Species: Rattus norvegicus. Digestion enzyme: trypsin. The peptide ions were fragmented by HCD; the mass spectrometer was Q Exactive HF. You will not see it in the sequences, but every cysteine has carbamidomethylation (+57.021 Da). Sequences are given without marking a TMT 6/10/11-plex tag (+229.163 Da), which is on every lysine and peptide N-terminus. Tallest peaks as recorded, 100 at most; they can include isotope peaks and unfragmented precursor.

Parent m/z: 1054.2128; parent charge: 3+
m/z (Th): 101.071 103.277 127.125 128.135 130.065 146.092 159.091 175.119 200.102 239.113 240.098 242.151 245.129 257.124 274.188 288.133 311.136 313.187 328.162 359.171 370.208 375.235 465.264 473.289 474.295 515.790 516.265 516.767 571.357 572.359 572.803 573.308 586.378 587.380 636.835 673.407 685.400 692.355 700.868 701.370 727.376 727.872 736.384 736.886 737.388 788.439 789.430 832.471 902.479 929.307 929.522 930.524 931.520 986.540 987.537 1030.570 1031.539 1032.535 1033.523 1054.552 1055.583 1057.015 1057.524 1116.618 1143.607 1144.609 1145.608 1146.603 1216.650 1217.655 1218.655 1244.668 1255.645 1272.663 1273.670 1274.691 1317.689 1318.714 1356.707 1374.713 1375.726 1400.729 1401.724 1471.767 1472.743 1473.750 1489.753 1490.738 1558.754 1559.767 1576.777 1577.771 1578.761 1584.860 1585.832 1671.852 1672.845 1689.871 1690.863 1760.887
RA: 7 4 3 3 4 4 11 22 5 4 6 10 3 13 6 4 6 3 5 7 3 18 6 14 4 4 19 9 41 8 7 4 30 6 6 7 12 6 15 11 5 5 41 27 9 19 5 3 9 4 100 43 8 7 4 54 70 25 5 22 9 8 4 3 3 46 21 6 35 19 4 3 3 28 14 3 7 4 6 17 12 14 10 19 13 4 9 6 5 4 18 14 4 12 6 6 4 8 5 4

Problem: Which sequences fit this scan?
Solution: {"SGVISDNELQQALSN[+0.9840]GTWTPFNPVTVR": "99%"}

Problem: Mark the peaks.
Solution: imm Q (101.071), tag reporter (127.125), tag reporter (128.135), imm W (159.091), y1 (175.119), int. QA (200.102), int. LQ (242.151), int. PF (245.129), int. QQ (257.124), y2 (274.188), int. TW (288.133), int. QAL (313.187), int. QQA (328.162), int. PFN (359.171), int. LQQ (370.208), y3 (375.235), y8^2 (465.264), b3 (473.289), b3 iso1 (474.295), y9^2 (515.790), y5 (571.357), y5 iso1 (572.359), b4 (586.378), b4 iso1 (587.380), b5 (673.407), y6 (685.400), b6 (788.439), y7 (832.471), b7 (902.479), y8 (929.522), y8 iso1 (930.524), y8 iso2 (931.520), y9 (1030.570), b8 (1031.539), b8 iso1 (1032.535), a9 (1116.618), b9 (1144.609), b9 iso1 (1145.608), b9 iso2 (1146.603), y10 (1216.650), y10 iso1 (1217.655), y10 iso2 (1218.655), a10 (1244.668), b10-NH3 (1255.645), b10 (1272.663), b10 iso1 (1273.670), y11 (1317.689), y12-H2O (1356.707), y12 (1374.713), y12 iso1 (1375.726), b11 (1400.729), b11 iso1 (1401.724), b12 (1471.767), y13-NH3 (1472.743), y13-NH3 iso1 (1473.750), y13 (1489.753), y14-H2O (1558.754), y14-H2O iso1 (1559.767), y14 (1576.777), y14 iso1 (1577.771), b13 (1584.860), y15 (1689.871), y15 iso1 (1690.863), y16 (1760.887)

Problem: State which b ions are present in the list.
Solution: b3, b4, b5, b6, b7, b8, b9, b10, b11, b12 and b13.

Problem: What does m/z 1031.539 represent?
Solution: What appears at m/z 1031.539 is b8, namely the first 8 residues (SGVISDNE), charge 1+.

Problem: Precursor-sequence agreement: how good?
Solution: The error is +4.0 ppm, given a calculated m/z of 1054.2086.